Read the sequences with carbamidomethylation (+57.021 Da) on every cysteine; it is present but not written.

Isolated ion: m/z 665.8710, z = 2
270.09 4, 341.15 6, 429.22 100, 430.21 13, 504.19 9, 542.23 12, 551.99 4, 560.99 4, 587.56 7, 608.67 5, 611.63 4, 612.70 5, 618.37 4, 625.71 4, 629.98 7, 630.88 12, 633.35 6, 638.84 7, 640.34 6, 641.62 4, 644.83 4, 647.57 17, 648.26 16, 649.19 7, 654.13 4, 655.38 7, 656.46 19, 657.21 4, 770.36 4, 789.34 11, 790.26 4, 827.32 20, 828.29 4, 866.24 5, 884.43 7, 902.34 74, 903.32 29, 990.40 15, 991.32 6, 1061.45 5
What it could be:
  GIVAYGDIIPGQK (prob. 99%)
Modified residues: none
Monoisotopic mass: 1329.7293 Da
Precursor error: -1.4 ppm
Share of listed intensity explained: 71%
Cleavages seen: 7 of 12
Protein: Peptidase S1 domain-containing protein (PMACD_LOCUS159, A0A821KZ50)
Residues: 79-91
Observed mass: 1329.727 Da
Residues whose order the peaks leave open: G1-V3, P10-K13
Assignments: 429.22: y4 | 542.23: y5 | 655.38: y6 | 770.36: y7 | 827.32: y8 | 990.40: y9 | 1061.45: y10 | 270.09: b3 | 341.15: b4 | 504.19: b5 | 789.34: b8 | 902.34: b9 | 884.43: b9-H2O | 648.26: a7 | 430.21: y4 13C | 790.26: b8 13C | 828.29: y8 13C | 903.32: b9 13C | 991.32: y9 13C

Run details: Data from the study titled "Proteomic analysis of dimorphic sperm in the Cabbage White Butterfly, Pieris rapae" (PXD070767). Sample from Pieris rapae rapae. Sample conditions: health: wild-caught adult male. For digestion, trypsin was used. Fragmentation: CID; instrument: Orbitrap Fusion Lumos. Low-resolution MS/MS; allow 0.5 m/z on fragment masses.